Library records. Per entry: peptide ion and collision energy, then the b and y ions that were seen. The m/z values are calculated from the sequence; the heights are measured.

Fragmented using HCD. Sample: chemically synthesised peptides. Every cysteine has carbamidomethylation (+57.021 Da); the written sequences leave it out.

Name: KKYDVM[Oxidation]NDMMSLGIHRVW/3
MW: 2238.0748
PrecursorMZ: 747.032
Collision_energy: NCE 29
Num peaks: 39
129.10 673 b2++
205.10 306 y1
257.20 140 b2
299.17 242 y4++
304.17 48 y2
355.71 67 y5++
384.22 157 y6++
420.26 51 b3
440.76 153 y7++
448.22 34 b7++
460.27 225 y3
484.28 126 y8++
505.73 306 b8++
535.29 77 b4
549.80 73 y9++
571.25 138 b9++
597.33 521 y4
615.32 46 y10++
634.36 56 b5
636.77 69 b10++
680.29 103 b11++
710.41 169 y5
736.83 74 b12++
765.34 81 b13++
767.43 999 y6
781.39 33 b6
803.37 50 y13++
852.90 72 y14++
880.52 231 y7
890.41 40 b15++
910.42 69 y15++
967.55 480 y8
991.95 142 y16++
1010.46 86 b8
1018.00 56 b17++
1056.00 86 y17++
1098.59 157 y9
1141.50 81 b9
1229.63 37 y10

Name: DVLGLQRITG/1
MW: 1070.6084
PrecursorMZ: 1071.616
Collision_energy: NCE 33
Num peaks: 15
177.09 10 y2
215.10 79 b2
328.19 59 b3
385.21 283 b4
446.27 67 y4
498.29 130 b5
574.33 47 y5
626.35 37 b6
687.41 30 y6
744.44 39 y7
782.45 251 b7
857.52 58 y8
895.54 36 b8
956.59 999 y9
996.58 56 b9

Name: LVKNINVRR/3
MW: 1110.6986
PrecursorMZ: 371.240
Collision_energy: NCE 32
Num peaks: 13
175.12 167 y1
213.16 23 b2
272.67 5 y4++
329.21 36 y5++
331.22 10 y2
386.23 237 y6++
430.29 15 y3
450.28 999 y7++
455.30 5 b4
499.81 531 y8++
544.33 39 y4
657.42 30 y5
771.46 52 y6

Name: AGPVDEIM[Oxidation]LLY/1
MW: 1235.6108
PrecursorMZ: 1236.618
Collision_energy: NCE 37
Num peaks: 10
129.07 31 b2
182.08 65 y1
226.12 970 b3
295.17 118 y2
325.19 768 b4
440.21 999 b5
569.26 933 b6
682.34 560 b7
829.38 277 b8
942.46 70 b9

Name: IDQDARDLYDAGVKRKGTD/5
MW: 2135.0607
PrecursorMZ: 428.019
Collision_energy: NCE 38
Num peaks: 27
134.04 213 y1
229.12 164 b2
235.09 65 y2
311.18 21 y9+++
352.71 167 y6++
357.18 26 b3
402.24 139 y7++
407.69 83 b7++
420.21 133 y4
430.75 670 y8++
466.27 999 y9++
472.20 26 b4
523.78 458 y10++
555.63 96 y15+++
576.31 272 y5
593.97 32 y16+++
603.28 32 b10++
605.31 104 y11++
661.86 28 y12++
699.34 74 b6
704.40 547 y6
803.47 90 y7
814.37 292 b7
860.49 245 y8
927.45 48 b8
931.53 91 y9
1046.56 53 y10

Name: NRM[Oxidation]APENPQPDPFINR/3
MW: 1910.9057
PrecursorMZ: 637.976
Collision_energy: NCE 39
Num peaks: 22
175.12 157 y1
209.60 5 b3++
271.15 26 b2
289.16 30 y2
293.64 24 b5++
323.69 31 y5++
358.16 9 b6++
402.25 24 y3
415.18 16 b7++
418.19 29 b3
463.71 24 b8++
489.22 127 b4
542.28 14 y9++
549.31 32 y4
599.30 18 y10++
646.37 999 y5
715.32 127 b6
761.39 24 y6
829.36 219 b7
858.45 202 y7
986.51 9 y8
1083.56 15 y9

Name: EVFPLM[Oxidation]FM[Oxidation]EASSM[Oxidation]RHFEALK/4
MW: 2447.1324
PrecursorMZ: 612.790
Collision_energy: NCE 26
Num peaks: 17
147.11 64 y1
229.12 135 b2
331.23 13 y3
376.19 13 b3
572.60 40 y14+++
611.31 93 y10++
621.61 43 y15+++
646.82 76 y11++
659.31 94 y16+++
691.66 999 y17+++
711.35 124 y12++
733.36 17 b6
740.68 348 y18+++
784.86 67 y13++
858.40 78 y14++
931.92 56 y15++
988.46 17 y16++

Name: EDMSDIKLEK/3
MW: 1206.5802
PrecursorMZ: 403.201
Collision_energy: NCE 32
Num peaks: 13
147.11 999 y1
245.08 48 b2
259.17 39 y4++
276.16 226 y2
315.71 429 y5++
373.23 121 y6++
389.24 508 y3
416.74 598 y7++
482.26 106 y8++
517.33 643 y4
630.42 320 y5
745.45 182 y6
832.48 363 y7

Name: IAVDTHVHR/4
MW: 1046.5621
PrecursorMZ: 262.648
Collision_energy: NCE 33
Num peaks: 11
156.59 13 y2++
175.12 999 y1
185.13 19 b2
274.66 345 y4++
312.18 605 y2
325.18 73 y5++
382.69 40 y6++
411.25 953 y3
548.31 237 y4
649.35 76 y5
764.38 74 y6

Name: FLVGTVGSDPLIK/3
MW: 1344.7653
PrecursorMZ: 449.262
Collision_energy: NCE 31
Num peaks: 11
147.11 959 y1
235.67 37 y4++
260.20 171 y2
261.16 506 b2
417.25 62 b4
470.33 999 y4
518.30 67 b5
672.39 52 y6
729.41 414 y7
828.48 54 y8
986.55 65 y10

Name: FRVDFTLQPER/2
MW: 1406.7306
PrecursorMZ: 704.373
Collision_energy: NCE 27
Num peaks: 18
175.12 543 y1
304.18 184 b2
401.21 302 y3
403.25 32 b3
518.27 999 b4
529.27 100 y4
630.84 77 y10++
642.36 98 y5
665.34 67 b5
743.40 143 y6
766.39 69 b6
879.47 126 b7
890.47 948 y7
1005.50 182 y8
1007.53 483 b8
1104.57 368 y9
1104.58 368 b9
1233.63 360 b10